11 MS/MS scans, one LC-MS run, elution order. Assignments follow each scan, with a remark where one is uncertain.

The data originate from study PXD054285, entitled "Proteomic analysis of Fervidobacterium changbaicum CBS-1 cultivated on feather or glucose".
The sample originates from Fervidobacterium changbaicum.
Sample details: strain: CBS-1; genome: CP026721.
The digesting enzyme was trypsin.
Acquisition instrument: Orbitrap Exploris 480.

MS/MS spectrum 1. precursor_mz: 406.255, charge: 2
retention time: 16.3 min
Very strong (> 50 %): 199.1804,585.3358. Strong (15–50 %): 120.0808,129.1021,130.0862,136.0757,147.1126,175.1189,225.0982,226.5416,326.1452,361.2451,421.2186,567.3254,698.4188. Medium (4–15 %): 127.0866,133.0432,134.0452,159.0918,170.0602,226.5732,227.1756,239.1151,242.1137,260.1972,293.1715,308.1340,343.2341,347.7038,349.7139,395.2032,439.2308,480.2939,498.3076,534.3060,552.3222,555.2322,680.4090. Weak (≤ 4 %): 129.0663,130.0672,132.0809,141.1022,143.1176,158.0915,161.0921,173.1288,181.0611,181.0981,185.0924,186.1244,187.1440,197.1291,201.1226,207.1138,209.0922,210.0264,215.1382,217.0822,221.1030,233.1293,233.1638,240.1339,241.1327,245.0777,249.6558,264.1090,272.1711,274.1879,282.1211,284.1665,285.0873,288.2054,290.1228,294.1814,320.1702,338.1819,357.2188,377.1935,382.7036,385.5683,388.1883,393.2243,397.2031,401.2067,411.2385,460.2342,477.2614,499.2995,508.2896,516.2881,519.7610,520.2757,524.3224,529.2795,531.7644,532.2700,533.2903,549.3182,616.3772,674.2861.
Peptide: LISHTIK
Estimated confidence: good, 95%
Modifications: none; Intensity explained: 65%; Species: Fervidobacterium changbaicum
Peak annotations:
- y_1-H2O, 129.1021
- y_1-NH3, 130.0862
- y_1, 147.1126
- internal-IS-CO, 173.1288
- internal-TI-CO, 187.1440
- internal-TI-H2O, 197.1291
- a_2, 199.1804
- internal-IS, 201.1226
- internal-TI, 215.1382
- internal-HT-H2O, 221.1030
- internal-SH, 225.0982
- b_2, 227.1756
- internal-HT, 239.1151
- y_4^2, 249.6558
- y_2, 260.1972
- y_5-H2O^2, 284.1665
- y_5^2, 293.1715
- internal-SHT-H2O, 308.1340
- internal-ISH-H2O, 320.1702
- internal-SHT, 326.1452
- internal-ISH, 338.1819
- y_3-H2O, 343.2341
- y_6^2, 349.7139
- y_3, 361.2451
- internal-ISHT, 439.2308
- y_4-H2O, 480.2939
- y_4, 498.3076
- b_5-H2O, 534.3060
- y_5-H2O, 567.3254
- y_5, 585.3358
- y_6-H2O, 680.4090
- y_6, 698.4188

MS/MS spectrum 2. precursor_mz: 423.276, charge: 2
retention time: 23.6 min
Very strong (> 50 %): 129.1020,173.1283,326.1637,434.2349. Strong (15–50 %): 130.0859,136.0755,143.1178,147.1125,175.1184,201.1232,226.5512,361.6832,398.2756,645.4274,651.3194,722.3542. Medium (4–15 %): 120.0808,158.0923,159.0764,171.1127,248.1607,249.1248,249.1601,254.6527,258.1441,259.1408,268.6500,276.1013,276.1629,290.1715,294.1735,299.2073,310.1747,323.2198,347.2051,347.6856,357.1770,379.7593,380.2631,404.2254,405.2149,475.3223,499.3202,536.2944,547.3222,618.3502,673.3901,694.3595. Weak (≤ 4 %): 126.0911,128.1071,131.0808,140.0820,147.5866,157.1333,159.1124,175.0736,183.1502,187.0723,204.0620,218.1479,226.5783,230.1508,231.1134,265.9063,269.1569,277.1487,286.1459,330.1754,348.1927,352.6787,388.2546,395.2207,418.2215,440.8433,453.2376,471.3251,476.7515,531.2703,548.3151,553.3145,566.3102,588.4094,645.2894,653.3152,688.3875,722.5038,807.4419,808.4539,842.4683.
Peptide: SLGLKVTK
Estimated confidence: good, 90%
Modifications: none; Intensity explained: 37%; Species: Fervidobacterium changbaicum
Peak annotations:
- y_1-H2O, 129.1020
- y_1-NH3, 130.0859
- y_1, 147.1125
- a_2, 173.1283
- b_2, 201.1232
- a_3, 230.1508
- y_2, 248.1607
- b_3, 258.1441
- internal-GLK, 299.2073
- y_6^2, 323.2198
- y_7^2, 379.7593
- internal-GLKV, 398.2756
- a_5, 471.3251
- y_4, 475.3223
- b_5, 499.3202
- y_5, 588.4094
- y_6, 645.4274
Probable second peptide in the scan: HRIEDALSATR/3 at m/z 423.56, with y_1 175.1184, y_3 347.2051, y_4 434.2349, b_4 536.2944, y_5 547.3222, b_5 651.3194, b_6 722.3542

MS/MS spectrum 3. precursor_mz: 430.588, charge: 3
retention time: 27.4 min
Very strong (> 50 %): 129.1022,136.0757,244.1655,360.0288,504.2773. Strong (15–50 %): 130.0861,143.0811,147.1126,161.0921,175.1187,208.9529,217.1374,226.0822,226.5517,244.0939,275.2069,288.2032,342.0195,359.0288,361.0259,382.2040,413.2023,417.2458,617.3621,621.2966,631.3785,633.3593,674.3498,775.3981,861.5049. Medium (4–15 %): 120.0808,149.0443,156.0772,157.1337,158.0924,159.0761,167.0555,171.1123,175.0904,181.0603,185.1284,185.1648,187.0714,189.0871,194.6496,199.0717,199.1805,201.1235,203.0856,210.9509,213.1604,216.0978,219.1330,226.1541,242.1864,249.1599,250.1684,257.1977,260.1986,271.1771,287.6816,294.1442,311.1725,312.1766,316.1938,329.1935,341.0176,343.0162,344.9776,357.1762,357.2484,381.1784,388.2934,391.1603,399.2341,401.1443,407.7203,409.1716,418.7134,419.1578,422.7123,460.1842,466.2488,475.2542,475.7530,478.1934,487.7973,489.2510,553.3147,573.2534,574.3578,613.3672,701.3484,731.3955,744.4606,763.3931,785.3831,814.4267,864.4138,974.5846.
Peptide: IAMISEEIKKK
Estimated confidence: fair, 65%
Peak annotations:
- y_1-H2O, 129.1022
- y_1-NH3, 130.0861
- y_1, 147.1126
- a_2, 157.1337
- b_2, 185.1284
- y_2-H2O, 257.1977
- y_2, 275.2069
- y_8^2, 487.7973
- y_9^2, 553.3147
- y_7, 861.5049
- y_8, 974.5846

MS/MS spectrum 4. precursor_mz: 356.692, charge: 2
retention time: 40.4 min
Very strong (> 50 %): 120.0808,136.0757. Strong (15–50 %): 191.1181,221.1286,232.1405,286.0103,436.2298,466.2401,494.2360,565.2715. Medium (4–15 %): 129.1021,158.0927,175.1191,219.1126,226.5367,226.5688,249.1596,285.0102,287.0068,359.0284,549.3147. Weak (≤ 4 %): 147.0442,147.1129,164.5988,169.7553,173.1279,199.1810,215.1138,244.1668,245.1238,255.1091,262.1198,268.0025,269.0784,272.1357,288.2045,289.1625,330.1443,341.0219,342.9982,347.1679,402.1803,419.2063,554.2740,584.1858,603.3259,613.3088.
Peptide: unknown

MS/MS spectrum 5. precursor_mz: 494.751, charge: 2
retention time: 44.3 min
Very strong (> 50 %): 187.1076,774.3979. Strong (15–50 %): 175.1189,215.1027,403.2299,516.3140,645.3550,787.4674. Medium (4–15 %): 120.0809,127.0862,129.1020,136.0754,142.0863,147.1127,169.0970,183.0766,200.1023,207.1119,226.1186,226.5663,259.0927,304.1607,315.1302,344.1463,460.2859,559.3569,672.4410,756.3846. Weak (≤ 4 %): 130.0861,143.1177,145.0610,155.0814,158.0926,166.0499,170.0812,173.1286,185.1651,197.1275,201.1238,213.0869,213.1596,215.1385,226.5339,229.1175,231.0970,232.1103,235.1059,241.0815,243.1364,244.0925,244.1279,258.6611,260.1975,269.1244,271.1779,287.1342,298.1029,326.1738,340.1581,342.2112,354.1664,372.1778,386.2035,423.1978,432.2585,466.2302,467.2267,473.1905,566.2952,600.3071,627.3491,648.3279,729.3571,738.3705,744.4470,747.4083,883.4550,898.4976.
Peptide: DDIELNAAK
Estimated confidence: fair, 65%
Peak annotations:
- y_1-H2O, 129.1020
- y_1-NH3, 130.0861
- y_1, 147.1127
- y_2-NH3, 201.1238
- y_5^2, 258.6611
- y_3-H2O, 271.1779
- b_3, 344.1463
- y_4-NH3, 386.2035
- y_4, 403.2299
- b_4, 473.1905
- y_5, 516.3140
- y_6-H2O, 627.3491
- y_6, 645.3550
Probable second peptide in the scan: AQDIVTAIR/2 at m/z 493.78, with y_1 175.1189, b_2 200.1023, b_3 315.1302, y_4 460.2859, y_5 559.3569, y_6 672.4410, y_7 787.4674

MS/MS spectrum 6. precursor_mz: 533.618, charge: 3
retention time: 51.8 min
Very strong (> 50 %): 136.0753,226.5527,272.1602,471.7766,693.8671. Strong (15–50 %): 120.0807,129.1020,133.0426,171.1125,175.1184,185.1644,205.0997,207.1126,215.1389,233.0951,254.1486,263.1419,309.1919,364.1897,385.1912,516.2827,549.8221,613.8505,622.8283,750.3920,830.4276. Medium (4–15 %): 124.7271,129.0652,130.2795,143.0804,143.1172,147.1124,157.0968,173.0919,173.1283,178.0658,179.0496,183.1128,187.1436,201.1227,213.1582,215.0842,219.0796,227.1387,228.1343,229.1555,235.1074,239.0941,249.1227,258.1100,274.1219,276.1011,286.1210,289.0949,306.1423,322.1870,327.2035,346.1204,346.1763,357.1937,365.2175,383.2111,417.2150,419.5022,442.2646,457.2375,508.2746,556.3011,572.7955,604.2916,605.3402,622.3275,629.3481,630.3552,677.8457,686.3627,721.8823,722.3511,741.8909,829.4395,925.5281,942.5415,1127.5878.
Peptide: VGAQVENVDRWGIR
Estimated confidence: good, 90%
Modifications: none; Intensity explained: 13%; Species: Fervidobacterium changbaicum
Peak annotations:
- a_2, 129.1020
- b_2, 157.0968
- y_1, 175.1184
- b_3, 228.1343
- y_8^2, 508.2746
- y_9^2, 572.7955
- y_10^2, 622.3275
- y_11-NH3^2, 677.8457
- y_11^2, 686.3627
- y_12^2, 721.8823
- y_13^2, 750.3920

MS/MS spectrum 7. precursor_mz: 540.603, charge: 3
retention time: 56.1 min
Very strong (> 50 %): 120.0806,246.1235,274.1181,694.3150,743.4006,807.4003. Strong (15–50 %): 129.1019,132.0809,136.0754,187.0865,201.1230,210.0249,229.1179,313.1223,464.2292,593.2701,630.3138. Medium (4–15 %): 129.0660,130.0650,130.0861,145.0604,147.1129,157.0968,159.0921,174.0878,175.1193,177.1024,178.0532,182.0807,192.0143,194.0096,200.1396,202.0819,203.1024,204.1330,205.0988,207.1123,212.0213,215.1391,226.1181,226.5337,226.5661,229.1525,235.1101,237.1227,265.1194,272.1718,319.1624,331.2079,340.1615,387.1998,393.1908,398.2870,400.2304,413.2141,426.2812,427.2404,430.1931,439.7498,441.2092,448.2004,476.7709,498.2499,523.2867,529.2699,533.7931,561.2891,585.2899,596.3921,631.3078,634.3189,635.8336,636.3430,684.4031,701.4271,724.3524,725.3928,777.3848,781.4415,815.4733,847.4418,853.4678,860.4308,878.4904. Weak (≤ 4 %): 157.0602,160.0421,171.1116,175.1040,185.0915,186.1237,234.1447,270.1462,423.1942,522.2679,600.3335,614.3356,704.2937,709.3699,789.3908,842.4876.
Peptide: EGFIKGYTYIEDGK
Estimated confidence: good, 85%
Modifications: none; Intensity explained: 22%; Species: Fervidobacterium changbaicum
Peak annotations:
- F immonium, 120.0806
- y_1-H2O, 129.1019
- y_1-NH3, 130.0861
- Y immonium, 136.0754
- y_1, 147.1129
- y_2-H2O, 186.1237
- y_2, 204.1330
- y_3, 319.1624
- y_4-H2O, 430.1931
- y_4, 448.2004
- y_5, 561.2891
- b_6-H2O, 614.3356
- y_6, 724.3524
- b_7-H2O, 777.3848
- y_7-H2O, 807.4003

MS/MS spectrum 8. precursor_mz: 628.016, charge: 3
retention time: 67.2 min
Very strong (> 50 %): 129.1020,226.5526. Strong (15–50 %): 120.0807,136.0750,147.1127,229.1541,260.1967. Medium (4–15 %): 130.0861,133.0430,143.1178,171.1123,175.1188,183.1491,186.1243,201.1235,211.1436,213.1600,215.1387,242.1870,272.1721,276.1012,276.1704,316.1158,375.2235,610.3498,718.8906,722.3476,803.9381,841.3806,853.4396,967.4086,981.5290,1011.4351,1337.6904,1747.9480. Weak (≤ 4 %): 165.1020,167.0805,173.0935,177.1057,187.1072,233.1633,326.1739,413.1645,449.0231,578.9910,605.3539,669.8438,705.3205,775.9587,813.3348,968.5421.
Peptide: FKGIVENLKDVTYDIK
Estimated confidence: firm, 99%
Modifications: none; Intensity explained: 49%; Species: Fervidobacterium changbaicum
Peak annotations:
- F immonium, 120.0807
- y_1-H2O, 129.1020
- y_1-NH3, 130.0861
- Y immonium, 136.0750
- y_1, 147.1127
- y_2-H2O, 242.1870
- y_2, 260.1967
- b_2, 276.1704
- y_3, 375.2235
- y_15^3, 578.9910
- y_12^2, 718.8906
- y_14^2, 803.9381
- y_8, 981.5290
- y_11, 1337.6904

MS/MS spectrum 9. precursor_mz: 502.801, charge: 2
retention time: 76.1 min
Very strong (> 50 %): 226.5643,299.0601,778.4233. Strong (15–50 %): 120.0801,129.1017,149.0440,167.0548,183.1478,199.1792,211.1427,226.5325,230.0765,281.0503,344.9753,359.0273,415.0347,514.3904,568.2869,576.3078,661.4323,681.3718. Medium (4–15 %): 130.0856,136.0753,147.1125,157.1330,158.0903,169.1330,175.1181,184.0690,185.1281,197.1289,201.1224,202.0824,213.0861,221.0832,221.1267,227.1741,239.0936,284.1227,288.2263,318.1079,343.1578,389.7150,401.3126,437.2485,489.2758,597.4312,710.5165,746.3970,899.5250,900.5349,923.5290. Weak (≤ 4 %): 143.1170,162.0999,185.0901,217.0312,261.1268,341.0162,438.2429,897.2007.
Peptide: IIPLMYVR
Estimated confidence: good, 85%
Modifications: none; Intensity explained: 22%; Species: Fervidobacterium changbaicum
Peak annotations:
- Y immonium, 136.0753
- y_1-NH3, 158.0903
- y_1, 175.1181
- a_2, 199.1792
- b_2, 227.1741
- y_6^2, 389.7150
- y_3, 437.2485
- y_4, 568.2869
- y_5, 681.3718
- y_6, 778.4233

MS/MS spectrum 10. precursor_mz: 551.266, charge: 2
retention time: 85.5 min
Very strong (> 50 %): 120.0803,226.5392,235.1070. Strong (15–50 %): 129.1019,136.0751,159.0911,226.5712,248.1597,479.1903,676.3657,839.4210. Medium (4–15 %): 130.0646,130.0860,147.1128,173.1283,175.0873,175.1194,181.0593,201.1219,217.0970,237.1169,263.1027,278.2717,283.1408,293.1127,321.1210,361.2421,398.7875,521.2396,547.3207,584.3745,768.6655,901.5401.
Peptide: DFYEWITK
Estimated confidence: firm, 98%
Modifications: none; Intensity explained: 65%; Species: Fervidobacterium changbaicum
Peak annotations:
- F immonium, 120.0803
- y_1-H2O, 129.1019
- y_1-NH3, 130.0860
- Y immonium, 136.0751
- y_1, 147.1128
- W immonium, 159.0911
- a_2, 235.1070
- y_2, 248.1597
- b_2, 263.1027
- internal-YE, 293.1127
- y_3, 361.2421
- internal-YEW, 479.1903
- y_4, 547.3207
- y_5, 676.3657
- y_6, 839.4210

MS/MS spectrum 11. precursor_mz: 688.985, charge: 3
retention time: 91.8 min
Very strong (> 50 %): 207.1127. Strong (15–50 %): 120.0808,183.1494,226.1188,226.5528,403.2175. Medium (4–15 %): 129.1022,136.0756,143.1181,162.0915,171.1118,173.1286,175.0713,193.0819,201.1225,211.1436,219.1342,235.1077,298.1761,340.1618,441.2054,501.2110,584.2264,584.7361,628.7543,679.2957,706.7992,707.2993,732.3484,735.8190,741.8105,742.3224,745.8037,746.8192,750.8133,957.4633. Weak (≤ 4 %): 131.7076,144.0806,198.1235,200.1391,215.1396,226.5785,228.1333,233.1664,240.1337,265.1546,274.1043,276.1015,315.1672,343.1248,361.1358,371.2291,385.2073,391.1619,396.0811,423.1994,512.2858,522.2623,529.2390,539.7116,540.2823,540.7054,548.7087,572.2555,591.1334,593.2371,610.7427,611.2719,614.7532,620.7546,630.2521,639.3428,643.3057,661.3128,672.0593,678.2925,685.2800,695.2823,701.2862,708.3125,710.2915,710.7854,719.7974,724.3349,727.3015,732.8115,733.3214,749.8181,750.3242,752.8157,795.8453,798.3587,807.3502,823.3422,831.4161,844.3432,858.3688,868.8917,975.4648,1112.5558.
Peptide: unidentified